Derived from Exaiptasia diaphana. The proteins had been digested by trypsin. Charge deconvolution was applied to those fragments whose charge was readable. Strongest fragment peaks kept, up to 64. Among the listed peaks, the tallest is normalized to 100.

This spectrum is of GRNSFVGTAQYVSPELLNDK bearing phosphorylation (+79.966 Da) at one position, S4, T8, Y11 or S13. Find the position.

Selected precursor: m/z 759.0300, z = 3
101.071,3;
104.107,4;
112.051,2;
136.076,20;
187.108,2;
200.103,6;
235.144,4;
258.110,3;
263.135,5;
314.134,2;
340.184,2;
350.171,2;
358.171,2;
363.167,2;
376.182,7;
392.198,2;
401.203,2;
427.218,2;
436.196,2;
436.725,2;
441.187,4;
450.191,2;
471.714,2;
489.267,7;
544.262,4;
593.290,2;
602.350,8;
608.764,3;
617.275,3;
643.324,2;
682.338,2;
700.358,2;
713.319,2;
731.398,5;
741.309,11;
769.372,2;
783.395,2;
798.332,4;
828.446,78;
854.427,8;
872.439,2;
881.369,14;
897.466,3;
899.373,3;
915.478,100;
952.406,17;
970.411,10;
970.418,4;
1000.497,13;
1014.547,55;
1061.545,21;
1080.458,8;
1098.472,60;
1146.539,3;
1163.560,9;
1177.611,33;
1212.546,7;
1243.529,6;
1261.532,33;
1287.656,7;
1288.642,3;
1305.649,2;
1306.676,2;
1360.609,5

GRNS[Phospho]FVGTAQYVSPELLNDK, modified at S4. Putting the modification on S4 matches b6 at 741.309 and b7 at 798.332; putting it on T8 does not. Evidence: b6 at 741.309, b10 at 1098.472 and y10 at 1177.611. Fits S4. Does not fit Y11. On the basis of y8 at 915.478, y9 at 1014.547 and b10 at 1098.472, the site that fits is S4, not S13.

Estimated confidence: almost certain, 99%
What each peak is: {"101.07": "imm. Q", "136.08": "imm. Y", "187.11": "int. VS", "200.10": "int. AQ", "314.13": "int. SPE", "340.18": "int. PEL", "350.17": "int. YVS", "358.17": "y3-18", "363.17": "int. AQY", "376.18": "y3", "401.20": "b8-98^2+", "427.22": "int. SPEL", "436.73": "b9-98^2+", "441.19": "b8-18^2+", "450.19": "b8^2+", "489.27": "y4", "544.26": "b5-98", "602.35": "y5", "643.32": "b6-98", "682.34": "int. PELLND", "700.36": "b7-98", "731.40": "y6", "741.31": "b6", "798.33": "b7", "828.45": "y7", "872.44": "b9-98", "881.37": "b8-18", "897.47": "y8-18", "899.37": "b8", "915.48": "y8", "952.41": "b9-18", "970.41": "b9", "1000.50": "b10-98", "1014.55": "y9", "1080.46": "b10-18", "1098.47": "b10", "1163.56": "b11-98", "1177.61": "y10", "1243.53": "b11-18", "1261.53": "b11", "1287.66": "y11-18", "1288.64": "y11-17", "1360.61": "b12"}